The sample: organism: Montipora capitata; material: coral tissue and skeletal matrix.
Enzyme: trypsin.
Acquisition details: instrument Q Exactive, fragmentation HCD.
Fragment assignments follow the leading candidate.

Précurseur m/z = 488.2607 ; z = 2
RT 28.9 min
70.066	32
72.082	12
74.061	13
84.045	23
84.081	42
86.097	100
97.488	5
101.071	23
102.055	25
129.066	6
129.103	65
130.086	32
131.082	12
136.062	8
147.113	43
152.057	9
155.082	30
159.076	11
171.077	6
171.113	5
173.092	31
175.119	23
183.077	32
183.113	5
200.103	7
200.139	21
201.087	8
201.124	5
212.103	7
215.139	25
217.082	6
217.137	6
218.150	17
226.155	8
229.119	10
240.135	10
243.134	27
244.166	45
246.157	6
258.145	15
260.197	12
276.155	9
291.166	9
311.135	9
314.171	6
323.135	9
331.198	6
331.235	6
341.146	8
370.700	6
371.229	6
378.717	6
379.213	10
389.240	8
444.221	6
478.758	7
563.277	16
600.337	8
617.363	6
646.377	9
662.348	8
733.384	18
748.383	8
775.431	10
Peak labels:
72.082 → immonium V
84.045 → immonium E-H2O
84.081 → immonium K-NH3
86.097 → immonium L/I
101.071 → immonium Q
102.055 → immonium E
129.103 → y1-H2O+
130.086 → y1-NH3+
147.113 → y1+
215.139 → a2+
243.134 → b2+
291.166 → y3+
314.171 → b3+
563.277 → y6+
662.348 → y7+
733.384 → y8+
ID: IEAVGSQSGK (99%)
Mods: none
Molecular formula: C40H70N12O16
Backbone bonds with an ion: 5 of 9